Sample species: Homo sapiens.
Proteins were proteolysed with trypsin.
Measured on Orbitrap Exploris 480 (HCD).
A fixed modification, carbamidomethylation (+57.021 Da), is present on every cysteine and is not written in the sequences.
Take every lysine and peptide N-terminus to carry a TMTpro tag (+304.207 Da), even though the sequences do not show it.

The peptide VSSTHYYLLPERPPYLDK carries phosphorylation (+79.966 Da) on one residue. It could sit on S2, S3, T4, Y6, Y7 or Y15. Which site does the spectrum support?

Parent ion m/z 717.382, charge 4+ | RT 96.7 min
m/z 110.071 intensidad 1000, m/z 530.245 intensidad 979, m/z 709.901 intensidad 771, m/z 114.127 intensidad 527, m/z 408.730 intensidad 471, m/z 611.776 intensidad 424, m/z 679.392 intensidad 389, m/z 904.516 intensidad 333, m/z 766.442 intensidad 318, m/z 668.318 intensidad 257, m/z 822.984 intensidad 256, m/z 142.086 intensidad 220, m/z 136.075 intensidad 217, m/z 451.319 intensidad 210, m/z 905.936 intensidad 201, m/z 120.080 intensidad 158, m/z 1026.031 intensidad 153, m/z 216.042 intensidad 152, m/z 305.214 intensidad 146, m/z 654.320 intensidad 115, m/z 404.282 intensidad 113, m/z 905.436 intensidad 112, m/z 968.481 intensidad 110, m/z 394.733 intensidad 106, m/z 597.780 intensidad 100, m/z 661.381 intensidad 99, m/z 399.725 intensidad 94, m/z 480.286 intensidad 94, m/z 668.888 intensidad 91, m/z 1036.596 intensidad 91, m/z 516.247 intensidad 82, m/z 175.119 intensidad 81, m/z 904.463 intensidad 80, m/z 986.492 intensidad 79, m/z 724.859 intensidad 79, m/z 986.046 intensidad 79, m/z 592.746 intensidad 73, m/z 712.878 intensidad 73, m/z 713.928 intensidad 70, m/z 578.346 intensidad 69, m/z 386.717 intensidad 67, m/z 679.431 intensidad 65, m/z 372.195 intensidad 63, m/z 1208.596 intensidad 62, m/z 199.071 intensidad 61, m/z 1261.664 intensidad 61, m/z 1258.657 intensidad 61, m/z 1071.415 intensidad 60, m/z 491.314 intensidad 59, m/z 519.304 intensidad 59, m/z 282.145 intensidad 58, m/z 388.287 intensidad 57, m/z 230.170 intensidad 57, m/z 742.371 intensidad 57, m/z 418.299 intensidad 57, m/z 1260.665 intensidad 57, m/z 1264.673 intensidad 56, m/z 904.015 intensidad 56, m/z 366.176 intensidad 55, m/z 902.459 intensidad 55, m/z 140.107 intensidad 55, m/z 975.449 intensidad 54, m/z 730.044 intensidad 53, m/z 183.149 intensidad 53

Modification site Y6, peptide VSSTHY[+79.9663]YLLPERPPYLDK. Ion(s) b6^2+ at 530.245 and y12^2+ at 904.516: match for Y6, no match for Y7. b5^2+ at 408.730, b4 at 679.392 and y13^2+ at 1026.031 will fit Y6 but will not fit T4. When tested against b5^2+ at 408.730, b4 at 679.392 and y13^2+ at 1026.031, the placement at Y6 holds and the placement at S3 does not.

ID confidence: confident
Ion assignments: 110.071 -> imm(H) | 530.245 -> b6^2+ | 709.901 -> y9^2+ | 408.730 -> b5^2+ | 611.776 -> b7^2+ | 679.392 -> b4 | 904.516 -> y12^2+ | 766.442 -> y10^2+ | 668.318 -> b8^2+ | 822.984 -> y11^2+ | 136.075 -> imm(Y) | 451.319 -> y1 | 1026.031 -> y13^2+ | 216.042 -> imm(Y(ph)) | 305.214 -> intact tag | 404.282 -> b1 | 399.725 -> b5-H2O^2+ | 1036.596 -> y6 | 724.859 -> b9^2+ | 712.878 -> precursor-H2O^4+ | 578.346 -> b3 | 679.431 -> y3 | 1208.596 -> b17^2+ | 491.314 -> b2